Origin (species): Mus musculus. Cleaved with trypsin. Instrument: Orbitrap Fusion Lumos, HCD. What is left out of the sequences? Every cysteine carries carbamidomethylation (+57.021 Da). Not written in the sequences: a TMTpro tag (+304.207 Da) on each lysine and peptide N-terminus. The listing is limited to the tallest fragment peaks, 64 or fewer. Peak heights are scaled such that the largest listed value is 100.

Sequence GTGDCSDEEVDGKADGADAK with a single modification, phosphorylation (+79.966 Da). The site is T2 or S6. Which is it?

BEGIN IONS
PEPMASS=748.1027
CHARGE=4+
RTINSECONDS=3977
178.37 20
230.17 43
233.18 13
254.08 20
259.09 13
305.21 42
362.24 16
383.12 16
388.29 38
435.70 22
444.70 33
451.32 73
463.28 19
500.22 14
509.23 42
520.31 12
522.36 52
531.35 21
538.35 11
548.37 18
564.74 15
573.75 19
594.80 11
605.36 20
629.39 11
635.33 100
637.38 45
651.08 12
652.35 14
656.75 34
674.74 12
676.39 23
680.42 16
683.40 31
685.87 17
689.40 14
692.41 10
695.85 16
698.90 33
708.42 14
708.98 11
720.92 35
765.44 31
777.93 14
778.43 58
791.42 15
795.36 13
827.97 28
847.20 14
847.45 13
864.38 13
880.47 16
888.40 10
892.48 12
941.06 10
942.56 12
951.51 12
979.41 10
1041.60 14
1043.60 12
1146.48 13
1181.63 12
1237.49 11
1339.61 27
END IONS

b2 at 463.28, b4 at 635.33 and b5 at 795.36: consistent with S6, not with T2. S6 bears the modification, and the peptide is GTGDCS[Phospho]DEEVDGKADGADAK.

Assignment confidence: very high, 99%
Explained peaks: EE internal = 259.09, cleaved tag = 305.21, b1 = 362.24, y1 = 451.32, b2 = 463.28, b3 = 520.31, y2 = 522.36, DGK internal = 605.36, b4 = 635.33, y3 = 637.38, DGKA internal = 676.39, y8-H2O++ = 683.40, y8++ = 692.41, y4 = 708.42, y9++ = 720.92, y5 = 765.44, y10++ = 778.43, b5 = 795.36, y11++ = 827.97, b6-H3PO4 = 864.38, y6 = 880.47, y12++ = 892.48, y7 = 951.51, b7-H3PO4 = 979.41, b9-H3PO4 = 1237.49